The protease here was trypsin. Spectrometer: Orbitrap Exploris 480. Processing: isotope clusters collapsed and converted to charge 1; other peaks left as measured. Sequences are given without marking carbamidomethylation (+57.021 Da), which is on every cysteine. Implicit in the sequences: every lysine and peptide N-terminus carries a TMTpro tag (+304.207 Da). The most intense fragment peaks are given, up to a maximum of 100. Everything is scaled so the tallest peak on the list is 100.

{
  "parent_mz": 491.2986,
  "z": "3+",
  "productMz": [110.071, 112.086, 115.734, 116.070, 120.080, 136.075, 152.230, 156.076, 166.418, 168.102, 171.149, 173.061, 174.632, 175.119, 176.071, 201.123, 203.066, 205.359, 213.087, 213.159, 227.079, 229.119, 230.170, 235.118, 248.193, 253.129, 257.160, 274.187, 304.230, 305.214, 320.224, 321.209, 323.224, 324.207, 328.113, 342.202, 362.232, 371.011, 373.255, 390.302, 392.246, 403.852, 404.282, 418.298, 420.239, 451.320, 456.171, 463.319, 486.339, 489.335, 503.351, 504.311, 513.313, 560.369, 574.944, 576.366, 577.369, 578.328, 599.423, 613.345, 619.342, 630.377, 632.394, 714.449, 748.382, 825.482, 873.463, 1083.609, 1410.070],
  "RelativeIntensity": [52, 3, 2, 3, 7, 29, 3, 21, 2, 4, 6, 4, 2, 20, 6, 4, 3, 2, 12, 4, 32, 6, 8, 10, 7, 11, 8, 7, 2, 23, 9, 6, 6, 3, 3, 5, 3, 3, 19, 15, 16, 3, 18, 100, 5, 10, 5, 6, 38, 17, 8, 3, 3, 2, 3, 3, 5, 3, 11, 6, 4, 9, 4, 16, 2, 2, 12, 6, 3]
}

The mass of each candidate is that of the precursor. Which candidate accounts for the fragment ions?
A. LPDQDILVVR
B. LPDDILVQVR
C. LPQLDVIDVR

Candidate A.

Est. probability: 0.99
Ions assigned: 112.086 [imm(R-NH3)], 175.119 [y1], 257.160 [y2-NH3], 274.187 [y2], 305.214 [cleaved tag], 342.202 [internal-DIL], 373.255 [y3], 390.302 [a1], 418.298 [b1], 456.171 [internal-PDQD], 486.339 [y4], 599.423 [y5], 630.377 [b3], 714.449 [y6], 825.482 [y7-NH3], 873.463 [b5]